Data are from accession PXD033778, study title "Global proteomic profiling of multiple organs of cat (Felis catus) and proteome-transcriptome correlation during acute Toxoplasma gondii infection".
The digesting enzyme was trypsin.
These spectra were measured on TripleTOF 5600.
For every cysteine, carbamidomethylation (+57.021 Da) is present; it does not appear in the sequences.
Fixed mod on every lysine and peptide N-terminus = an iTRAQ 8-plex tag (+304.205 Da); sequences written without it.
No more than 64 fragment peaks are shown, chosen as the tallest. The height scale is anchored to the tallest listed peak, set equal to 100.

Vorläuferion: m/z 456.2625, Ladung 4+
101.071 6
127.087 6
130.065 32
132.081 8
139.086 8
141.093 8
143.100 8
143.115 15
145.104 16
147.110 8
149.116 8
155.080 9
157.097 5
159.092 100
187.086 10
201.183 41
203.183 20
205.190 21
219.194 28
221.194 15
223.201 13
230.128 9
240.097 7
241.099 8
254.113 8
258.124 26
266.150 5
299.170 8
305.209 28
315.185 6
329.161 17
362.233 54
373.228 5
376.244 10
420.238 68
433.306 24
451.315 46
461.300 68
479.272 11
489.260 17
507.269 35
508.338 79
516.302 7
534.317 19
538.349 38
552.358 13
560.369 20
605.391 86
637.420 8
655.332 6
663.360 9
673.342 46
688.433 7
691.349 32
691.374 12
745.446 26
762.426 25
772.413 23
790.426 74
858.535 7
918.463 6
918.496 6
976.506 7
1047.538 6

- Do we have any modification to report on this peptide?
  No, none.

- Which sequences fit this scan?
  DSPSVWAAVPGK - 0.99

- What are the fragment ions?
    127.087 PG-28 internal
  155.080 PG internal
  159.092 Imm-W
  230.128 WA-28 internal
  258.124 WA internal
  305.209 cleaved tag
  329.161 WAA internal
  420.238 b(1)
  433.306 y(1)-18
  451.315 y(1)
  479.272 a(2)
  489.260 b(2)-18
  507.269 b(2)
  508.338 y(2)
  605.391 y(3)
  663.360 a(4)
  673.342 b(4)-18
  691.349 b(4)
  762.426 a(5)
  772.413 b(5)-18
  790.426 b(5)
  976.506 b(6)
  1047.538 b(7)

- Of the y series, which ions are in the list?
  y1, y2 and y3.

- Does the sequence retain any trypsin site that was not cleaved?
  None.

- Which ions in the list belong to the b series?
  b1, b2, b4, b5, b6 and b7.